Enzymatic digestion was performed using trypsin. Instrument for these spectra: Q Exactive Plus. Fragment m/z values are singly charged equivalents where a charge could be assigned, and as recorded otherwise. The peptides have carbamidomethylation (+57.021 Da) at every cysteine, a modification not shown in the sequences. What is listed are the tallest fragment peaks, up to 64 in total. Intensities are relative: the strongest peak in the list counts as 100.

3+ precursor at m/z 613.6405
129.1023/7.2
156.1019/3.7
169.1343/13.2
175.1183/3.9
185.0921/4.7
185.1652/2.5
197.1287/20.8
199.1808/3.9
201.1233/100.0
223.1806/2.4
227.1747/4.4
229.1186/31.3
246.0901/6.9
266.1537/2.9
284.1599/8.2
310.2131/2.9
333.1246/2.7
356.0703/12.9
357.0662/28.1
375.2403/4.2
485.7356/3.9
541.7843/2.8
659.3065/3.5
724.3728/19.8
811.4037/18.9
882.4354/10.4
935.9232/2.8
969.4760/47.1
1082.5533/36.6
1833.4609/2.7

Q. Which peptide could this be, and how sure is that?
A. DIMNSPVISASPHDTVR
ID confidence: confident, 99%

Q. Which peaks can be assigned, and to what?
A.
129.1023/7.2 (none)
156.1019/3.7 (none)
169.1343/13.2 (internal PV-CO)
175.1183/3.9 (y1)
185.0921/4.7 (internal SP)
185.1652/2.5 (none)
197.1287/20.8 (internal PV)
199.1808/3.9 (none)
201.1233/100.0 (a2)
223.1806/2.4 (none)
227.1747/4.4 (none)
229.1186/31.3 (b2)
246.0901/6.9 (internal MN)
266.1537/2.9 (none)
284.1599/8.2 (internal SPV)
310.2131/2.9 (internal PVI)
333.1246/2.7 (internal MNS)
356.0703/12.9 (none)
357.0662/28.1 (none)
375.2403/4.2 (y3)
485.7356/3.9 (none)
541.7843/2.8 (y10(2+))
659.3065/3.5 (none)
724.3728/19.8 (y6)
811.4037/18.9 (y7)
882.4354/10.4 (y8)
935.9232/2.8 (none)
969.4760/47.1 (y9)
1082.5533/36.6 (y10)
1833.4609/2.7 (none)

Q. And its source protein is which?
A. Putative signal-transduction protein (NVIE_022870, A0A060HTX1), residues 24 to 40.

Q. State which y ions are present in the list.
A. y1, y3, y6, y7, y8, y9 and y10.